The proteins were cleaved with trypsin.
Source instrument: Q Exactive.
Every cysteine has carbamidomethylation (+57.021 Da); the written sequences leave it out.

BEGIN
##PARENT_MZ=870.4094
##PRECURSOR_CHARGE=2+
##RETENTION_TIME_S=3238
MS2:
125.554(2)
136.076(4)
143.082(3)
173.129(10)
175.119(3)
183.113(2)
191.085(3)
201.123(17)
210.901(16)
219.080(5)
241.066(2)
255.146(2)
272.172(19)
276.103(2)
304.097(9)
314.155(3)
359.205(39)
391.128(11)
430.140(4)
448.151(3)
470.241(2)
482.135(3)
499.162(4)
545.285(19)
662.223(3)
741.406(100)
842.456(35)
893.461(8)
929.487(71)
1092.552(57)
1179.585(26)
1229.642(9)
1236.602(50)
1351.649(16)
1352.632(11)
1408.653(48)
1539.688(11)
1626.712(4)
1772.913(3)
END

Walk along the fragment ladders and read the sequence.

Precursor m/z = 870.4094, charge = 2+, neutral mass = 1738.804 Da.

y ions: C-terminus first, starting mass water plus a proton (19.018):
y1 175.119: +156.101 = R
y2 272.172: +97.053 = P
y3 359.205: +87.033 = S
y4 545.285: +186.080 = W
y6 741.406: +196.121 = maybe P + V; order not shown
y7 842.456: +101.050 = T
y8 929.487: +87.031 = S
y9 1092.552: +163.065 = Y
y10 1179.585: +87.033 = S
y11 1236.602: +57.017 = G
y13 1408.653: +172.051 = maybe D + G; order not shown
y14 1539.688: +131.035 = M
y15 1626.712: +87.024 = S
Intact peptide (MH+) less the final y ion: 113.10 = L/I

What the steps support is LSM(172.051 Da)GSYST(196.121 Da)WSPR; they leave the rest open. Read L as L or I.

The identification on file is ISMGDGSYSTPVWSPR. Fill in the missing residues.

172.051 Da is GD, whose residues add up to 172.048.
196.121 Da is PV, whose residues add up to 196.121.
Its calculated mass is 1738.798 Da, and the precursor gives 1738.804.

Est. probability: 99%
Assignments: 175.12 (y1), 272.17 (y2), 359.21 (y3), 545.29 (y4), 741.41 (y6), 842.46 (y7), 929.49 (y8), 1092.55 (y9), 1179.59 (y10), 1236.60 (y11), 1408.65 (y13), 1539.69 (y14), 1626.71 (y15), 201.12 (b2), 255.15 (y2-17), 183.11 (b2-18), 314.16 (b3-18), 173.13 (a2), 191.09 (int. SM-28), 219.08 (int. SM), 276.10 (int. SMG), 304.10 (int. MGD), 391.13 (int. SMGD), 470.24 (int. PVWS), 136.08 (Imm-Y)